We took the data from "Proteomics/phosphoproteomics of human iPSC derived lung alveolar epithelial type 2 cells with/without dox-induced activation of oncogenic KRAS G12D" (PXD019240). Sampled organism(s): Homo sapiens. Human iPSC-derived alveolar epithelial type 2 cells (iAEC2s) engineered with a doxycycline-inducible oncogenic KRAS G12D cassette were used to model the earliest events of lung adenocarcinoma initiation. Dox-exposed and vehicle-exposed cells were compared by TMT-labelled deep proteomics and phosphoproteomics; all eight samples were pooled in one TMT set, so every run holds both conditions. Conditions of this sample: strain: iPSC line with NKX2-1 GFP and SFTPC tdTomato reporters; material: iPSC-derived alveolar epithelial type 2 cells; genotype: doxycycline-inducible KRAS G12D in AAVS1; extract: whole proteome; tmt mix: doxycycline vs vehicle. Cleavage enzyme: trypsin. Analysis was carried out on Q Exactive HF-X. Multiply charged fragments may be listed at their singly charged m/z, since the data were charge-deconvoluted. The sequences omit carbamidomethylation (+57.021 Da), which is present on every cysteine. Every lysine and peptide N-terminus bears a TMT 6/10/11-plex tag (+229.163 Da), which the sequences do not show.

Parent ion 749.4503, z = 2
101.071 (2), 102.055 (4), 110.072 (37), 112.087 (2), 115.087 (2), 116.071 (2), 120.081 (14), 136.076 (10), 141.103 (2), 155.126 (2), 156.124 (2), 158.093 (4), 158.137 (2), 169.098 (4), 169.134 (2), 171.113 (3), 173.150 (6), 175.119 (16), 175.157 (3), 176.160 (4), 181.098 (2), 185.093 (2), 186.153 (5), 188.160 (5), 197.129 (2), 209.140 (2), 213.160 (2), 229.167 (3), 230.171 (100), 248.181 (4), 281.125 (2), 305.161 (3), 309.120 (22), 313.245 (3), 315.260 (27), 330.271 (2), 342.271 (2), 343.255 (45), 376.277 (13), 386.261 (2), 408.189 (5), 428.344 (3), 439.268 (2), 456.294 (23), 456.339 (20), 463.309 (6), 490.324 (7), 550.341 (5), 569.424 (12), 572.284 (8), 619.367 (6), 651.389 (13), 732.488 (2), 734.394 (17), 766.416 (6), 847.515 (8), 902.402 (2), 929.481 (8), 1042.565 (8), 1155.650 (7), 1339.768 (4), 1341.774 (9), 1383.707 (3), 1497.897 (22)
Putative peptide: IILYDTSSK
Match confidence: 99%
Lower-ranked matches: none found
Mods: only the fixed ones | Calculated monoisotopic mass: 1496.8856 Da | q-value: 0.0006 | Taxon: Homo sapiens | Residues whose order the peaks leave open: none
Annotation: 136.076 is imm Y | 230.171 is tag ion | 315.260 is a1 | 343.255 is b1 | 376.277 is y1 | 428.344 is a2 | 456.339 is b2 | 463.309 is y2 | 550.341 is y3 | 569.424 is b3 | 651.389 is y4 | 732.488 is b4 | 766.416 is y5 | 847.515 is b5 | 929.481 is y6 | 1042.565 is y7 | 1155.650 is y8 | 1497.897 is parent